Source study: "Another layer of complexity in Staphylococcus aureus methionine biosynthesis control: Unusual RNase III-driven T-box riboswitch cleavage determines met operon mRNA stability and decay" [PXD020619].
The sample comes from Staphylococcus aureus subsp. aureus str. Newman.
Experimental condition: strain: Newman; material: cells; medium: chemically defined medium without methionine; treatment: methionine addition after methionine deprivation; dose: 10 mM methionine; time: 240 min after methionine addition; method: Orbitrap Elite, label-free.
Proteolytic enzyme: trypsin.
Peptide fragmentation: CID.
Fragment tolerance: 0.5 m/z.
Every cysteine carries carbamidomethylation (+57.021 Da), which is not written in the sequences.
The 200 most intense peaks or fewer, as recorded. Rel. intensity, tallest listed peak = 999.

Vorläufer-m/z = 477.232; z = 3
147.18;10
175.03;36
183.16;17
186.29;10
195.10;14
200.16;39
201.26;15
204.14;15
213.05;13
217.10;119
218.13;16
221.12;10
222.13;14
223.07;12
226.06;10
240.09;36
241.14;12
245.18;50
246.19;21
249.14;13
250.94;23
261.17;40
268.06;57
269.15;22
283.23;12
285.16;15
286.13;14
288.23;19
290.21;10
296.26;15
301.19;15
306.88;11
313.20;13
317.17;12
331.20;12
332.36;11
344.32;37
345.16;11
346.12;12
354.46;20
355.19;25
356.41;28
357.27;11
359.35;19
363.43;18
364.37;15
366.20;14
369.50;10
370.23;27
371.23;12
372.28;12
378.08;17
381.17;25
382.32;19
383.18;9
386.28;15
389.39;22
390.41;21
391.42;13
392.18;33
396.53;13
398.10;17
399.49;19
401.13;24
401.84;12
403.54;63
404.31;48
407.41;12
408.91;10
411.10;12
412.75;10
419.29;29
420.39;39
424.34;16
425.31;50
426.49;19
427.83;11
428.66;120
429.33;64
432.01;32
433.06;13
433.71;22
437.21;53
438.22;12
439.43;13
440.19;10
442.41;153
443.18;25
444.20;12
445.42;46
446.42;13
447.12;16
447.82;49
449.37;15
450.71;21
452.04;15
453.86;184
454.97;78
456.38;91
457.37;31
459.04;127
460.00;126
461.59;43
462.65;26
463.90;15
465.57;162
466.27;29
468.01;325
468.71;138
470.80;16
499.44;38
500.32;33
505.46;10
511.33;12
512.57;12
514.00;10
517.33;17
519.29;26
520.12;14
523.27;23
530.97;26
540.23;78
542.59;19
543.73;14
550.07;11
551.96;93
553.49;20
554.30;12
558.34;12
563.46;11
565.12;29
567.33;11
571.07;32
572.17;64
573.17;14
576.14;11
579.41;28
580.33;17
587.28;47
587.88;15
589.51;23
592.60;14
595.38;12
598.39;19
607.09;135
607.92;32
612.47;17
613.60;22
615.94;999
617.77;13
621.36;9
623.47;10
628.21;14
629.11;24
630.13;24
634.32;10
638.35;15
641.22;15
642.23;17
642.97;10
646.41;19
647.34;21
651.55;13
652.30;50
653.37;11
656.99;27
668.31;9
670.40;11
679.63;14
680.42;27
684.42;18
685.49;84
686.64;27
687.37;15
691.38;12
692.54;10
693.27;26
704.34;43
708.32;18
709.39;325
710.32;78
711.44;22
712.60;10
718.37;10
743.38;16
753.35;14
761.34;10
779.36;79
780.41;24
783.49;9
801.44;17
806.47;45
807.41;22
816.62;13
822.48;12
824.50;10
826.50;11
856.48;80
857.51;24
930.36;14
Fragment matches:
175.03	y1 +R
425.31	y3 +HL
540.23	y4 +D
465.57	y7^2+ +ENF
551.96	y9^2+ +GD
615.94	y11^2+ +GA
453.86	y12^3+ +K
200.16	b2 +AK
607.09	y11-18^2+ or y11-17^2+
426.49	y3 isotope
Match: AKGAGDENFDHLR, probability 0.99
Mods: none; Monoisotopic mass: 1428.6746 Da; Explained intensity: 25%; Bond coverage: 7 of 12; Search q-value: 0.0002; Taxon: Staphylococcus aureus; Order not shown by the fragments: G3-A4, G5-D6, E7-F9, H11-L12